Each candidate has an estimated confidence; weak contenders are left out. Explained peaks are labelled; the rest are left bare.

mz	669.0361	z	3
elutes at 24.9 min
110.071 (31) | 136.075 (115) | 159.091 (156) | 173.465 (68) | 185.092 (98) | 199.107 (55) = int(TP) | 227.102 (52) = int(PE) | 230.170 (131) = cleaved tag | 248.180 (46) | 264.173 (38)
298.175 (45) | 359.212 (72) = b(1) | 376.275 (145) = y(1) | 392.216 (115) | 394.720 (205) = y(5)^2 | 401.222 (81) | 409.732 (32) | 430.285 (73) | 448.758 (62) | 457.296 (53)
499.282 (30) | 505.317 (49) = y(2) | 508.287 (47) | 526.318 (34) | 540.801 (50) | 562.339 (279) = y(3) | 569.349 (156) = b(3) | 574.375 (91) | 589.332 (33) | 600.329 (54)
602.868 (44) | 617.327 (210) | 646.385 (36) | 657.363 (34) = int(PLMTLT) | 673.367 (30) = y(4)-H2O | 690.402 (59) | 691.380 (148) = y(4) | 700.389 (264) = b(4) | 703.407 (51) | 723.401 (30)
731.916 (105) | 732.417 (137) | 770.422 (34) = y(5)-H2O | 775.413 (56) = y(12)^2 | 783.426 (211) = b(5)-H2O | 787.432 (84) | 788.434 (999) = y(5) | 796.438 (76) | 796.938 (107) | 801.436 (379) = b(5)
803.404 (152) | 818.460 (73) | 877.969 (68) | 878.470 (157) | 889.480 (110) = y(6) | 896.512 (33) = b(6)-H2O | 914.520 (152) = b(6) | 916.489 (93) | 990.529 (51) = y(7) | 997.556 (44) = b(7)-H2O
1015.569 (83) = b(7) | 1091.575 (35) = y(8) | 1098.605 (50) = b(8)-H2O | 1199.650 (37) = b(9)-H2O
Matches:
* [TMT6plex]-EPLMTLTTTPEGEK[TMT6plex] 0.99
PTMs: a TMT 6/10/11-plex tag on the N-terminus and a TMT 6/10/11-plex tag on K14
Theoretical neutral mass: 2004.0855 Da
Source protein: EDC4-like protein pdc1 beta-propeller domain-containing protein (CTHT_0007720, G0RYS4)
Precursor neutral mass: 2004.086 Da
Stretches of unproven order: none

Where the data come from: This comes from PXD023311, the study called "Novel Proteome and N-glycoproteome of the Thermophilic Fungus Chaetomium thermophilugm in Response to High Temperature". Species sampled: Thermochaetoides thermophila. Sample conditions: strain: CGMCC 3.17990; material: mycelium; medium: CCM medium; time: 3 days growth; temperature: 30, 50 and 55 °C mixed in one TMT set; fraction: 12. The digesting enzyme was trypsin. Spectra were acquired by HCD fragmentation; the instrument was Q Exactive Plus.